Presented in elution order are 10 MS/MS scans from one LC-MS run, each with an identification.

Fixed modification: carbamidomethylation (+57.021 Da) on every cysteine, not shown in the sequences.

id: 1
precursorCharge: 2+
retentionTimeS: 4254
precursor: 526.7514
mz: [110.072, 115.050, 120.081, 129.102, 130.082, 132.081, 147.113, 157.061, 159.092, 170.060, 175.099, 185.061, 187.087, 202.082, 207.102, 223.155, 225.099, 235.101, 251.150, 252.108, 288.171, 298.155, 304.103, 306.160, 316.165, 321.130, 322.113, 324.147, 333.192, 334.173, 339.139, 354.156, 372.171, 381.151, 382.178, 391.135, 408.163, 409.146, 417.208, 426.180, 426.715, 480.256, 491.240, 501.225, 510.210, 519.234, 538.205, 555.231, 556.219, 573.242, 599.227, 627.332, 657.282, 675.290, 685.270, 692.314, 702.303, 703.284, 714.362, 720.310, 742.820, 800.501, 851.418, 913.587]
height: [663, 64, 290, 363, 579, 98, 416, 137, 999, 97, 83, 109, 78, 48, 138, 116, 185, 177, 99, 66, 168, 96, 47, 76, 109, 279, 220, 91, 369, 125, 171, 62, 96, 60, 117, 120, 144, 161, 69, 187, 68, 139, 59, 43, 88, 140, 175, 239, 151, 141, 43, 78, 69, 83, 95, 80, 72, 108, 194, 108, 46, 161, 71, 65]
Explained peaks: {"y1 +K": 147.113, "y2 +W": 333.192, "y3 +F": 480.256, "y4 +F": 627.332, "y5 +S": 714.362, "y6 +H": 851.418, "b2 +SN": 202.082, "b3 +H": 339.139, "b4 +S": 426.180, "b5 +F": 573.242, "b6 +F": 720.310, "y1-H2O": 129.102, "y2-NH3": 316.165, "y6-H2O 2+": 417.208, "b3-H2O": 321.130, "b3-NH3": 322.113, "b4-H2O": 408.163, "b4-NH3": 409.146, "b5-H2O": 555.231, "b5-NH3": 556.219, "b6-H2O": 702.303, "b6-NH3": 703.284, "a6": 692.314, "int HS": 225.099, "int NH": 252.108, "int SFF": 382.178, "int HSFF": 519.234, "immonium H": 110.072, "immonium F": 120.081, "immonium W": 159.092}
Proposed peptide: SNHSFFWK
Assignment confidence: high
PTMs: none | Calculated mass: 1051.4876 Da | Error: +0.6 ppm | Share of listed intensity explained: 63% | Bond coverage: 6 of 7 | Neutral mass: 1051.488 Da

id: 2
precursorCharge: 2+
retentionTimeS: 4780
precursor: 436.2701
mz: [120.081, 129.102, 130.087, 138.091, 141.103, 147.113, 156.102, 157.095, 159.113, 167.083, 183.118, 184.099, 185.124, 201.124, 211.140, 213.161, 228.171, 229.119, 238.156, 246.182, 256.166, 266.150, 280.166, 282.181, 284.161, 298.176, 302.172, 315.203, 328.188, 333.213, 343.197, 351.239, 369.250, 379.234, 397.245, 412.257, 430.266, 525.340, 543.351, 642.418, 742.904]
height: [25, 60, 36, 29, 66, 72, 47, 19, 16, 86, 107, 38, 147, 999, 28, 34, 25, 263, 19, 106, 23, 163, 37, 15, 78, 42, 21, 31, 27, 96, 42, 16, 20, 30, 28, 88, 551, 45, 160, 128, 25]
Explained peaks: {"y1 +K": 147.113, "y2 +V": 246.182, "y3 +S": 333.213, "y4 +P": 430.266, "y5 +L": 543.351, "y6 +V": 642.418, "b2 +DL": 229.119, "b3 +V": 328.188, "y1-H2O": 129.102, "y1-NH3": 130.087, "y2-H2O": 228.171, "y3-H2O": 315.203, "y4-H2O": 412.257, "y5-H2O": 525.340, "y7-H2O 2+": 369.250, "a2": 201.124, "int LV": 213.161, "int PSV-H2O": 266.150, "int LPS-H2O": 280.166, "int PSV": 284.161, "int LPS": 298.176, "int VLPS": 397.245}
Proposed peptide: DLVLPSVK via the M+1 peak
Assignment confidence: high
PTMs: none | Calculated mass: 869.5222 Da | Share of listed intensity explained: 79% | Bond coverage: 6 of 7 | Neutral mass: 870.526 Da (M+1 peak)

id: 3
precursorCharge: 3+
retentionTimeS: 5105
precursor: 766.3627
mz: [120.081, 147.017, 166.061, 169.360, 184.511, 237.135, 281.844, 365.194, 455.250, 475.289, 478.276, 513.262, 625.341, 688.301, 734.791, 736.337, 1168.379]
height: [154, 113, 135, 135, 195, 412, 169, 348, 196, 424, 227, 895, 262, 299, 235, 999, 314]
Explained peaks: {"y4": 475.289, "b2 +VH": 237.135, "b3 +Q": 365.194, "b4 +I": 478.276, "b5 +F": 625.341, "b10 2+": 513.262, "immonium F": 120.081}
Proposed peptide: VHQIFGASNAASDMTYESLQK
Assignment confidence: fairly high
PTMs: none | Calculated mass: 2296.0794 Da | Error: -5.7 ppm | Share of listed intensity explained: 49% | Bond coverage: 6 of 20 | Neutral mass: 2296.066 Da

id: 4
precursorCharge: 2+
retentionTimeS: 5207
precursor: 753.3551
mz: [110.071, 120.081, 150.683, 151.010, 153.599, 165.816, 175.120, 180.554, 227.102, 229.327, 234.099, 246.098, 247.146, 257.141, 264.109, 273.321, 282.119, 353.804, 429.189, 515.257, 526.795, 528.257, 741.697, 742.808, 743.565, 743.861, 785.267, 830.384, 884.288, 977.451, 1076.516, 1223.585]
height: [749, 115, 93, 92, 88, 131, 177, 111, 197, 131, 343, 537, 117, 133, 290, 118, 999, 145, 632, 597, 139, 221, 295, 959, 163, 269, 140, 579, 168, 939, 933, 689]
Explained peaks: {"y1 +R": 175.120, "y4 +NPE": 515.257, "y6 +WE": 830.384, "y7 +F": 977.451, "y8 +V": 1076.516, "y9 +F": 1223.585, "b3 +GSH": 282.119, "b4 +F": 429.189, "b5 +V": 528.257, "b3-H2O": 264.109, "int PE": 227.102, "int FV": 247.146, "immonium H": 110.071, "immonium F": 120.081}
Proposed peptide: GSHFVFWENPER via the M+1 peak
Assignment confidence: high
PTMs: none | Calculated mass: 1503.6895 Da | Share of listed intensity explained: 64% | Bond coverage: 6 of 11 | Neutral mass: 1504.696 Da (M+1 peak)

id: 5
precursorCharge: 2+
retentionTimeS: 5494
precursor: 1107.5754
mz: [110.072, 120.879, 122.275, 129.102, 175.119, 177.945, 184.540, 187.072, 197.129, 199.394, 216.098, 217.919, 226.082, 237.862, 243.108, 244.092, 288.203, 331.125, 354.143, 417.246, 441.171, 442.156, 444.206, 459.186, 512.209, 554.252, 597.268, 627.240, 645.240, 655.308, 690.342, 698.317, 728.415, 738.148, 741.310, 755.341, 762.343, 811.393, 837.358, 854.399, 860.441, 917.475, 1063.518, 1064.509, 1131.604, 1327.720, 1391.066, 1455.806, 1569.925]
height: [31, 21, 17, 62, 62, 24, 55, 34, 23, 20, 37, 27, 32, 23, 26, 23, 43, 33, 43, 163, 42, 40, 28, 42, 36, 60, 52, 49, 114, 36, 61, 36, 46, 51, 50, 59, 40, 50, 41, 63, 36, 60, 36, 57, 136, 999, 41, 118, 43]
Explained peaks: {"y1 +R": 175.119, "y2 +L": 288.203, "y3 +E": 417.246, "y6 +SAD": 690.342, "y8 +NL": 917.475, "y10 +TI": 1131.604, "y12 +PV": 1327.720, "y13 +K": 1455.806, "y13 2+": 728.415, "b2 +AD": 187.072, "b7-H2O": 741.310, "int PV": 197.129, "int NT": 216.098, "int EN-H2O": 226.082, "int EN": 244.092, "int NTD": 331.125}
Proposed peptide: ADENTDLKPVTINLSADELR
Assignment confidence: fairly high
PTMs: none | Calculated mass: 2213.1176 Da | Error: +8.4 ppm | Share of listed intensity explained: 58% | Bond coverage: 9 of 19 | Neutral mass: 2213.136 Da

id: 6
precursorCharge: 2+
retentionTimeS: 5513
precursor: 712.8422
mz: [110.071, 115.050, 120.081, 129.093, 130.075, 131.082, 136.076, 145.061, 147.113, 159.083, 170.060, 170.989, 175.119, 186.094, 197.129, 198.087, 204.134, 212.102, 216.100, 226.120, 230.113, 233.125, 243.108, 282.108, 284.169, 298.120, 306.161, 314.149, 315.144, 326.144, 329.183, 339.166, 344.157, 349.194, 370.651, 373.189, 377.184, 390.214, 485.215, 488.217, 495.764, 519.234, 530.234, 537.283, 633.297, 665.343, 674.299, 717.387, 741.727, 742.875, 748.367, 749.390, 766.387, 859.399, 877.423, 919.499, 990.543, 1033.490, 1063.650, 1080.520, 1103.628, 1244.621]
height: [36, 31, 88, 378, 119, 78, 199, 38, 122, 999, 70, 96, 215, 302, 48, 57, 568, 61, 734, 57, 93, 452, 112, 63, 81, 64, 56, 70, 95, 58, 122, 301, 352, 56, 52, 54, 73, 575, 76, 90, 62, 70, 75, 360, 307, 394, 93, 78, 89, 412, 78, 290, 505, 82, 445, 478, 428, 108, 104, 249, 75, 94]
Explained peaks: {"y1 +K": 147.113, "y2 +G": 204.134, "y3 +W": 390.214, "y4 +F": 537.283, "y6 +GA": 665.343, "y7 +T": 766.387, "y9 +WQ": 1080.520, "b3 +TGG": 216.100, "b4 +Q": 344.157, "b5 +W": 530.234, "y3-NH3": 373.189, "y8-NH3": 877.423, "b3-H2O": 198.087, "b4-H2O": 326.144, "a2": 131.082, "int GG": 115.050, "int QT-H2O": 212.102, "int QT": 230.113, "int GGQ": 243.108, "int QW": 315.144, "int TGAF": 377.184, "immonium F": 120.081}
Proposed peptide: TGGQWQTGAFWGK via the M+1 peak
Assignment confidence: high
PTMs: none | Calculated mass: 1422.6680 Da | Share of listed intensity explained: 43% | Bond coverage: 9 of 12 | Neutral mass: 1423.670 Da (M+1 peak)

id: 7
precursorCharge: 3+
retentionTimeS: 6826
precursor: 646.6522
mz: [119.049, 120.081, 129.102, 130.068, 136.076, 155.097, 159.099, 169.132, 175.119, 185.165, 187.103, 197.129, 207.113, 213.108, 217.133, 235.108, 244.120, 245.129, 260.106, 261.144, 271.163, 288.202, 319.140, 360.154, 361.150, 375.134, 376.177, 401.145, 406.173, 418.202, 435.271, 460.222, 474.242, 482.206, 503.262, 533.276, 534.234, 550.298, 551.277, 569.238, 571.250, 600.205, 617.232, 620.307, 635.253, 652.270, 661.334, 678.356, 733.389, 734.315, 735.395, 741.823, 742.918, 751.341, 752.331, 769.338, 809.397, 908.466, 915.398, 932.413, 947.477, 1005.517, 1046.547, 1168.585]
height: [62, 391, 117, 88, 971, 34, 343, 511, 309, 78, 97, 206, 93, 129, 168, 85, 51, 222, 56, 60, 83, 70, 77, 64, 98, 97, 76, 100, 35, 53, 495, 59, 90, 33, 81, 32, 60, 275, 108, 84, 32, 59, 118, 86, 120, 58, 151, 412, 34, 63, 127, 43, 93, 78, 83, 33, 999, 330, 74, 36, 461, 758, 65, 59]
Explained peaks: {"y1 +R": 175.119, "y2 +L": 288.202, "y3 +F": 435.271, "y4 +D": 550.298, "y5 +Q": 678.356, "y6 +M": 809.397, "y7 +V": 908.466, "y8 +P": 1005.517, "y8 2+": 503.262, "y9 +Y": 1168.585, "b8": 932.413, "y4-NH3": 533.276, "y5-NH3": 661.334, "b7-H2O": 751.341, "b7-NH3": 752.331, "int PV-CO": 169.132, "int PV": 197.129, "int SF-CO": 207.113, "int SF": 235.108, "int MQ": 260.106, "int FGN": 319.140, "int MQD": 375.134, "int SFGN": 406.173, "int FGNY": 482.206, "int PVMQD": 571.250, "immonium F": 120.081, "immonium Y": 136.076}
Proposed peptide: VSFGNYTYPVMQDFLR via the M+1 peak
Assignment confidence: fairly high
PTMs: none | Calculated mass: 1935.9189 Da | Share of listed intensity explained: 64% | Bond coverage: 9 of 15 | Neutral mass: 1936.935 Da (M+1 peak)

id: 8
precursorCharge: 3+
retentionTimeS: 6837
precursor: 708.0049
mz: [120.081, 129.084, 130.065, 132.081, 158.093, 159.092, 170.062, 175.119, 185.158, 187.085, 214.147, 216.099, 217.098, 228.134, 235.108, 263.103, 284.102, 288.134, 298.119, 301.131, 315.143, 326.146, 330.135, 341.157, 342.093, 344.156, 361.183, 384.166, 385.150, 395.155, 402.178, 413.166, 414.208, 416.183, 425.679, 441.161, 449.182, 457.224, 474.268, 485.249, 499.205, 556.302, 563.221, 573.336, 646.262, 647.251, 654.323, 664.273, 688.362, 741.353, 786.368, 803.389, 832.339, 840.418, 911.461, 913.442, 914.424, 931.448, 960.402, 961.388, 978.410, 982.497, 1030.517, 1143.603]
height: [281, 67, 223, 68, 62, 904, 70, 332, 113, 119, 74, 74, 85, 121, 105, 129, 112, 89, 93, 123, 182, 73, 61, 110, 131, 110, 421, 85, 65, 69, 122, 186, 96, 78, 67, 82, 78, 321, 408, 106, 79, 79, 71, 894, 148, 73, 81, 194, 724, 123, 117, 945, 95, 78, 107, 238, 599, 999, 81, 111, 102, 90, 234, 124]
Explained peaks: {"y1 +R": 175.119, "y3 +GE": 361.183, "y4 +L": 474.268, "y5 +V": 573.336, "y6 +D": 688.362, "y7 +D": 803.389, "y8 +Q": 931.448, "y9 +V": 1030.517, "y10 +L": 1143.603, "b2 +FD": 263.103, "b3 +W": 449.182, "b4 +N": 563.221, "b5 +T": 664.273, "b7 +WQ": 978.410, "y1-NH3": 158.093, "y3-NH3": 344.156, "y7-NH3": 786.368, "y8-H2O": 913.442, "y8-NH3": 914.424, "y8-H2O 2+": 457.224, "b5-H2O": 646.262, "b5-NH3": 647.251, "b6-H2O": 832.339, "b7-H2O": 960.402, "b7-NH3": 961.388, "a2": 235.108, "int NT": 216.099, "int VQ": 228.134, "int TW": 288.134, "int WN": 301.131, "int WQ": 315.143, "int WNT-H2O": 384.166, "int WNT": 402.178, "immonium F": 120.081, "immonium W": 159.092}
Proposed peptide: FDWNTWQLVQDDVLGER via the M+1 peak
Assignment confidence: high
PTMs: none | Calculated mass: 2119.9963 Da | Share of listed intensity explained: 78% | Bond coverage: 13 of 16 | Neutral mass: 2120.993 Da (M+1 peak)

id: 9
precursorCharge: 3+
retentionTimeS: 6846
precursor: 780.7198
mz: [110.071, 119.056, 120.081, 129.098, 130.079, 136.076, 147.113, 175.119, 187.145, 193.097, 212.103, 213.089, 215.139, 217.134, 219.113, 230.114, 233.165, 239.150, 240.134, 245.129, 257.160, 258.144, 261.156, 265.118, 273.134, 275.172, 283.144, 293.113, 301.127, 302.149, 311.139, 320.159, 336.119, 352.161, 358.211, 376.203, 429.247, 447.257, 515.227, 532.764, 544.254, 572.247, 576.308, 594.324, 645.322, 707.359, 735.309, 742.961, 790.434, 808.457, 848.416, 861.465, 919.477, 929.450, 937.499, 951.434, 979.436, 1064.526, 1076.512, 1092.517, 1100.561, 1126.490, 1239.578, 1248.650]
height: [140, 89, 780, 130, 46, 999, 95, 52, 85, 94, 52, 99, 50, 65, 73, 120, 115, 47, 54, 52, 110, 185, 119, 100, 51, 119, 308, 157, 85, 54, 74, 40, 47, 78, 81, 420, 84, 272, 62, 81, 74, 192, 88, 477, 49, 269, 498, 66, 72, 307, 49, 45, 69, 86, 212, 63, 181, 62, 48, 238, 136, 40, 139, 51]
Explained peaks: {"y1 +K": 147.113, "y2 +Q": 275.172, "y4 +AT": 447.257, "y5 +F": 594.324, "y7 +TI": 808.457, "y8 +E": 937.499, "y9 +Y": 1100.561, "b3 +GYD": 336.119, "b5 +VH": 572.247, "b6 +Y": 735.309, "b8 +PF": 979.436, "b9 +L": 1092.517, "b10 +F": 1239.578, "y2-H2O": 257.160, "y2-NH3": 258.144, "y3-H2O": 358.211, "y4-H2O": 429.247, "y5-H2O": 576.308, "a2": 193.097, "a5": 544.254, "a8": 951.434, "a9": 1064.526, "int TI-CO": 187.145, "int TQ-H2O": 212.103, "int TI": 215.139, "int PF-CO": 217.134, "int FA": 219.113, "int TQ": 230.114, "int PF": 245.129, "int YE-CO": 265.118, "int HY-CO": 273.134, "int FY-CO": 283.144, "int YE": 293.113, "int HY": 301.127, "int FAT-H2O": 302.149, "int FY": 311.139, "int FAT": 320.159, "int DVH": 352.161, "int YDVH": 515.227, "immonium H": 110.071, "immonium F": 120.081, "immonium Y": 136.076}
Proposed peptide: GYDVHYPFLFYETIFATQK via the M+1 peak
Assignment confidence: high
PTMs: none | Calculated mass: 2338.1310 Da | Share of listed intensity explained: 77% | Bond coverage: 12 of 18 | Neutral mass: 2339.138 Da (M+1 peak)

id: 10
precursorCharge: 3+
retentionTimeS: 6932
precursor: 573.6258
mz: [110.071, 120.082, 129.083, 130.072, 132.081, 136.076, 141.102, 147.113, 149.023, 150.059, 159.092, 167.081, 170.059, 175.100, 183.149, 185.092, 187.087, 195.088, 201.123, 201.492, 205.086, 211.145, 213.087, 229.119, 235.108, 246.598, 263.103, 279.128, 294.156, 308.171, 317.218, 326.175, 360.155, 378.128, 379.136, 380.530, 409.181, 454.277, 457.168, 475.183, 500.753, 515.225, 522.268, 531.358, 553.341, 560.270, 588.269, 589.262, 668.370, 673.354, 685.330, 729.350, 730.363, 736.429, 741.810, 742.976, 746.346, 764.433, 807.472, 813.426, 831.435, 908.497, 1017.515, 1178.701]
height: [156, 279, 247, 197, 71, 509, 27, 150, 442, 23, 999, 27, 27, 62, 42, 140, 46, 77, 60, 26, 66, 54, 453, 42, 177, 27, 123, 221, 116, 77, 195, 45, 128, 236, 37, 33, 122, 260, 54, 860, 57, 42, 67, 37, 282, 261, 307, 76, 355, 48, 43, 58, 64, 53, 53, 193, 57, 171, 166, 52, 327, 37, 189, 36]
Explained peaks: {"y1 +K": 147.113, "y3 +GI": 317.218, "y4 +H": 454.277, "y5 +V": 553.341, "y6 +D": 668.370, "y7 +Y": 831.435, "y8 +W": 1017.515, "b2 +LP": 211.145, "b3 +D": 326.175, "b5 +FD": 588.269, "y7-H2O": 813.426, "y8-NH3 2+": 500.753, "a2": 183.149, "a5": 560.270, "int PD-CO": 185.092, "int HG": 195.088, "int DI-CO": 201.123, "int PD": 213.087, "int DI": 229.119, "int DF-CO": 235.108, "int DF": 263.103, "int VHG": 294.156, "int HGI": 308.171, "int PDF": 360.155, "int DFD": 378.128, "int DVHG": 409.181, "int PDFD": 475.183, "int YDVH": 515.225, "immonium H": 110.071, "immonium F": 120.082, "immonium Y": 136.076, "immonium W": 159.092}
Proposed peptide: LPDFDIWYDVHGIK via the M+1 peak
Assignment confidence: high
PTMs: none | Calculated mass: 1716.8512 Da | Share of listed intensity explained: 72% | Bond coverage: 10 of 13 | Neutral mass: 1717.856 Da (M+1 peak)

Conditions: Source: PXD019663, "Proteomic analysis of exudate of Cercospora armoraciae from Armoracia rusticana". Sample organism: Cercospora armoraciae. This study characterises the proteins in droplet exudate produced by the horseradish leaf spot pathogen Cercospora armoraciae grown on potato dextrose agar, to explore the exudate's possible role in virulence. A single pooled exudate sample was analysed by shotgun proteomics, with no comparison groups. Conditions of this sample: material: hyphal exudate droplets; medium: potato dextrose agar; time: 20 days growth. The sample was digested using trypsin. Which instrument? Orbitrap Fusion Lumos.